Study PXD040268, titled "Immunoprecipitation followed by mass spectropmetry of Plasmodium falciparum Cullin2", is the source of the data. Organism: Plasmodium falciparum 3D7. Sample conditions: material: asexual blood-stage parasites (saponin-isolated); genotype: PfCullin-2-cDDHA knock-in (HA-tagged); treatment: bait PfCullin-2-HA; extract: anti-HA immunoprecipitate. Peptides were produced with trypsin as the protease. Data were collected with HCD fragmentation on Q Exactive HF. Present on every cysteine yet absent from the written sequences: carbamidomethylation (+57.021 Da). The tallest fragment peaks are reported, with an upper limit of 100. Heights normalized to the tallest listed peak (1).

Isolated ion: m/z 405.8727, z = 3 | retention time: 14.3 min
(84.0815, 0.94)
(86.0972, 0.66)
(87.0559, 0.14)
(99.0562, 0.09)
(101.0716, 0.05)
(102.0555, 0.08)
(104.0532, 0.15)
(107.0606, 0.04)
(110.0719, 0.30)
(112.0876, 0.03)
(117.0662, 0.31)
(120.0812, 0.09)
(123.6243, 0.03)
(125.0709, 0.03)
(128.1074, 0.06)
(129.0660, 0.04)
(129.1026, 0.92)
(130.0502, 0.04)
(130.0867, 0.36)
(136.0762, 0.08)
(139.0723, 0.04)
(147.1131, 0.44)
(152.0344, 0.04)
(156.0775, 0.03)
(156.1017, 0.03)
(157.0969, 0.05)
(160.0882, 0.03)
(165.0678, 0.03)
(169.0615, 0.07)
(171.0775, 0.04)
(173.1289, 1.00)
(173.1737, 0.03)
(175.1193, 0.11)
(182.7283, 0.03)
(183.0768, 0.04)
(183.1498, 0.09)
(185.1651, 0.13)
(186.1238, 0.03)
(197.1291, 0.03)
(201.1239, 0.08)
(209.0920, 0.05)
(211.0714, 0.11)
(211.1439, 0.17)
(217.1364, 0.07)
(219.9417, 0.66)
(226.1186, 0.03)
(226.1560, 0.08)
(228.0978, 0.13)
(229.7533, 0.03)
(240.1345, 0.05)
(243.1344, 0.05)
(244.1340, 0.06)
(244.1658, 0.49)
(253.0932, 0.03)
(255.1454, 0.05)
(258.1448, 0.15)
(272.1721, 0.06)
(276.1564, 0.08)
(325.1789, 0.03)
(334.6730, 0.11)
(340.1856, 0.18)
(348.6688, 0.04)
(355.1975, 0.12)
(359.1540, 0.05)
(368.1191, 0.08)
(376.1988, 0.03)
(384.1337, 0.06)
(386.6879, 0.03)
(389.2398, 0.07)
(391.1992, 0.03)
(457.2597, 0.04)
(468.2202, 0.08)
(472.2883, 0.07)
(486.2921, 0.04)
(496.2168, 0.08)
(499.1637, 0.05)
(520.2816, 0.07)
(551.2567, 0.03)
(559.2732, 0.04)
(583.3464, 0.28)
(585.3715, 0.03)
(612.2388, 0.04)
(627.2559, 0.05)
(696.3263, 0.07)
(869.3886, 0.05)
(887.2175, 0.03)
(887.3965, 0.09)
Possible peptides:
#1 SLKDDHMLEK	near certain, 99%
Modifications: none; Elemental formula: C51H86N14O18S; Calculated mass: 1214.5965 Da; Precursor error: -0.2 ppm; Cleavages seen: 8 of 9; Source protein: Acyl-CoA synthetase (PF3D7_0731600, Q8I6Z1); Residues: 631-640; Species: Plasmodium falciparum
Interpreted peaks: a2 (173.13), imm K-NH3 (84.08), y1-H2O (129.10), imm L/I (86.10), y1 (147.11), y1-NH3 (130.09), imm H (110.07), imm M (104.05), y2-H2O (258.14), y7 (887.40), y2 (276.16), int(KDDH) (496.22), b2 (201.12), int(DDH) (368.12), imm E (102.06), y3 (389.24), b6 (696.33), y4 (520.28), int(DHM) (384.13), int(DDHM) (499.16), int(KDD) (359.15), y7-H2O (869.39), b5 (559.27), b6^2 (348.67), y6^2 (386.69)